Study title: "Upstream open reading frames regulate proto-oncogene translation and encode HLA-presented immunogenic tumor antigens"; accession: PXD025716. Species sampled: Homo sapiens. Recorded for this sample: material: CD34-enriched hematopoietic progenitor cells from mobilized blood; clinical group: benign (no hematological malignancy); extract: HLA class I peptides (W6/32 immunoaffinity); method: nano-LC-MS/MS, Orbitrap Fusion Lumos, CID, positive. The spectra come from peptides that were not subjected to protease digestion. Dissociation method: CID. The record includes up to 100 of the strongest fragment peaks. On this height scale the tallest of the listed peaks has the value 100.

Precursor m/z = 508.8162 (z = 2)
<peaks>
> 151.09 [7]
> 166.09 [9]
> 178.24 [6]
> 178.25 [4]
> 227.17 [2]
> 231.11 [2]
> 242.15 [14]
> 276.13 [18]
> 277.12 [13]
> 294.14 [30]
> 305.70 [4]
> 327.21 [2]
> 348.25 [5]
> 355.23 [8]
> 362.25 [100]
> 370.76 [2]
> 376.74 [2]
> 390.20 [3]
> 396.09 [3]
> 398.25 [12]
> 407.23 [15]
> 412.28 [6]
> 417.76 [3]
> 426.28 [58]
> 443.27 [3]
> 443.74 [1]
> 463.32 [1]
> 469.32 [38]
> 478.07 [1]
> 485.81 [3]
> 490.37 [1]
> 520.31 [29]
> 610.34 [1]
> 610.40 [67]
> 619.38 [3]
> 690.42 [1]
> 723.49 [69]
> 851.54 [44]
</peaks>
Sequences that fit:
1) RVAAVLLQF | high, 99%
Modifications: none; Molecular formula: C48H81N13O11; Calculated mass: 1015.6179 Da; Bond coverage: 6 of 8; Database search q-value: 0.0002; From protein: THO complex subunit 2 (THOC2, Q8NI27); Protein positions: 268-276; Organism: Homo sapiens; Measured neutral mass: 1015.618 Da; Stretches of unproven order: R1-A3
Peak labels:
362.25  b7^2
723.49  b7
610.40  b6
426.28  b8^2
851.54  b8
294.14  y2
520.31  y4
276.13  y2-H2O
407.23  y3
242.15  internal-LQ
277.12  y2-NH3
398.25  b4
166.09  y1
355.23  internal-LLQ
305.70  b6^2
390.20  y3-NH3
619.38  y5
417.76  b8-NH3^2
327.21  b3
227.17  internal-LL
690.42  y6